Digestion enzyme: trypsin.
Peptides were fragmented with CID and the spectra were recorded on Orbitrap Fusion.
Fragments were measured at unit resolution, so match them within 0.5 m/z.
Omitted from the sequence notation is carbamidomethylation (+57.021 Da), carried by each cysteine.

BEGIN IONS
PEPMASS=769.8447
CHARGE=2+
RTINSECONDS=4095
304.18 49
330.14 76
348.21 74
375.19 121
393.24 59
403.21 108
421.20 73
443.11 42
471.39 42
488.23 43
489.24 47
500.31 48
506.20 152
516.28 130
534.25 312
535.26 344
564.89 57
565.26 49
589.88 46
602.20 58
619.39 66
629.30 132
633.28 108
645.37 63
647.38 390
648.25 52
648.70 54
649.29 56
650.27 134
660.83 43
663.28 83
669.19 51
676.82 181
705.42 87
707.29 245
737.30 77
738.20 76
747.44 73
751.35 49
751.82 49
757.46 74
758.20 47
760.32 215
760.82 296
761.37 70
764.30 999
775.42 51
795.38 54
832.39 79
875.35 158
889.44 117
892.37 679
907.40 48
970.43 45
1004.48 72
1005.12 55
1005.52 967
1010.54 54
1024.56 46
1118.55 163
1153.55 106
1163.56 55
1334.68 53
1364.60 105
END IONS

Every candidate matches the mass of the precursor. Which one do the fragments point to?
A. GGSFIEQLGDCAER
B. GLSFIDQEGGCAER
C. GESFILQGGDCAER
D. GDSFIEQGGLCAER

C
Series b and y, matched ions: 10 for A, 8 for B, 19 for C and 8 for D.

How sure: 99%
Fragment assignments: 764.30 (y7), 1005.52 (y9), 892.37 (y8), 647.38 (b6), 535.26 (y4), 534.25 (b5), 760.82 (prec-H2O++), 707.29 (y6), 676.82 (y12++), 1118.55 (y10), 875.35 (y8-NH3), 506.20 (a5), 650.27 (y5), 629.30 (b6-H2O), 516.28 (b5-H2O), 375.19 (y3), 889.44 (b9), 633.28 (y5-NH3 or y11++), 403.21 (b4-H2O), 1364.60 (b13), 832.39 (b8), 757.46 (b7-H2O), 421.20 (b4), 747.44 (a7), 1004.48 (b10), 619.39 (a6), 393.24 (a4), 1334.68 (y12-H2O), 648.25 (b6 M+1), 775.42 (b7), 304.18 (y2)